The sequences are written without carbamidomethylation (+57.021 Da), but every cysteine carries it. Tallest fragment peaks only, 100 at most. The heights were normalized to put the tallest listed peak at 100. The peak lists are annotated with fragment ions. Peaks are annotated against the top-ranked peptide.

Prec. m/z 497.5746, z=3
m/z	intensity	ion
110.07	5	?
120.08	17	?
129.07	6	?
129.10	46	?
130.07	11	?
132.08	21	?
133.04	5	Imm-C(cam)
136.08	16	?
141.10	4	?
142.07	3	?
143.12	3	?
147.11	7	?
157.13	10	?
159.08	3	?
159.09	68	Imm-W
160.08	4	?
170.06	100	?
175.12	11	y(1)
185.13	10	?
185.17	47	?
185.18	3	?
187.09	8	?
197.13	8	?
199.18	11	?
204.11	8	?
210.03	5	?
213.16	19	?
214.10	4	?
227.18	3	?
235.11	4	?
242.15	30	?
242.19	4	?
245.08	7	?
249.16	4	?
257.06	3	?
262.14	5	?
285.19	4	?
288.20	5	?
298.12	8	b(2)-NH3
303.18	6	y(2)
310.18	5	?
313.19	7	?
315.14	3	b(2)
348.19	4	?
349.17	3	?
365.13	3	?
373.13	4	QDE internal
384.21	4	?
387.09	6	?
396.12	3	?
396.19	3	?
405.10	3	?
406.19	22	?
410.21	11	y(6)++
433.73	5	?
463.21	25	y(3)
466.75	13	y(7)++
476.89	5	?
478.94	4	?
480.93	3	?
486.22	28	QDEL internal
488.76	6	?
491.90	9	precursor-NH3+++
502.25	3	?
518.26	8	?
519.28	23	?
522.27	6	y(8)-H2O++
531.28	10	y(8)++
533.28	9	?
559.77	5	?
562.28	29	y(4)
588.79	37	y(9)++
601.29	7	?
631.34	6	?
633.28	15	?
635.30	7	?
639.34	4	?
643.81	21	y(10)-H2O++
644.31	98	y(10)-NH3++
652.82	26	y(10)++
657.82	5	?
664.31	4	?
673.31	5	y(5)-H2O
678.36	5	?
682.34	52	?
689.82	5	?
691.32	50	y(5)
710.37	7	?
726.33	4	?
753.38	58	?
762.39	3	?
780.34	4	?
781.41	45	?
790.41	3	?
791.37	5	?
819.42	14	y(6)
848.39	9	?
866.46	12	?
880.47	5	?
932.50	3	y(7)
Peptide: WQDELKEVCQR [confident, 99%]
PTMs: only the fixed ones | Monoisotopic mass: 1489.6984 Da | Precursor mass error: +2.4 ppm | Intensity explained: 36% | Taxon: Saccharomyces cerevisiae

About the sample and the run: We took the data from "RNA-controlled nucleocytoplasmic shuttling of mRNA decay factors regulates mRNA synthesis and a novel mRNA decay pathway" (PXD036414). Derived from Saccharomyces cerevisiae. Sample details: treatment: anti-FLAG pull-down (bait Xrn1-FLAG); extract: SDS-PAGE in-gel tryptic digest. The proteins had been digested by trypsin. Measured on Q Exactive (HCD).